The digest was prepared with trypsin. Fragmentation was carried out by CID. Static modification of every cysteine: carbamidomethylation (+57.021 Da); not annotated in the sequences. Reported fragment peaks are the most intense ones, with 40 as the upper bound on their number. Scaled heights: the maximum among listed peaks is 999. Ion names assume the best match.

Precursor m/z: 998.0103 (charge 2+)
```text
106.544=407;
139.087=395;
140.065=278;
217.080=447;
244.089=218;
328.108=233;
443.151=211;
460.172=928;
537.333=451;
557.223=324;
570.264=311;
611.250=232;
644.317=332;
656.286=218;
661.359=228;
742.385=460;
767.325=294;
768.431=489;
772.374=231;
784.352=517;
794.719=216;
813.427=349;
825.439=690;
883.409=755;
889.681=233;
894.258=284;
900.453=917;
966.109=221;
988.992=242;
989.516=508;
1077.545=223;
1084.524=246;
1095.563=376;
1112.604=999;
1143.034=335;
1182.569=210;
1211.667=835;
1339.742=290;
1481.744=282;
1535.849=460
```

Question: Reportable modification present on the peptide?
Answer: None.

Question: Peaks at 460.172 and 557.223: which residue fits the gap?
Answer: Observed difference: 97.051. Matching residue: proline (P). Residue mass: 97.053.

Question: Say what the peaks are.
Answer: y7 = 742.385, y8 = 813.427, y9 = 900.453, y11 = 1112.604, y12 = 1211.667, y13 = 1339.742, y15 = 1535.849, y15^2+ = 768.431, y16^2+ = 825.439, b2 = 217.080, b4 = 460.172, b5 = 557.223, b6 = 656.286, b7 = 784.352, b8 = 883.409, b10 = 1095.563, b14 = 1481.744, y13-18^2+ = 661.359, b3-18 = 328.108, b7-17 = 767.325, b10-18 = 1077.545, precursor-18^2+ = 988.992, precursor-17^2+ = 989.516

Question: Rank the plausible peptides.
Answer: SEENPVQVLVSAVENAGPR [0.99]

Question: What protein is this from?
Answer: Small ribosomal subunit protein uS7 (rps7, I3R1G8), residues 104 to 122.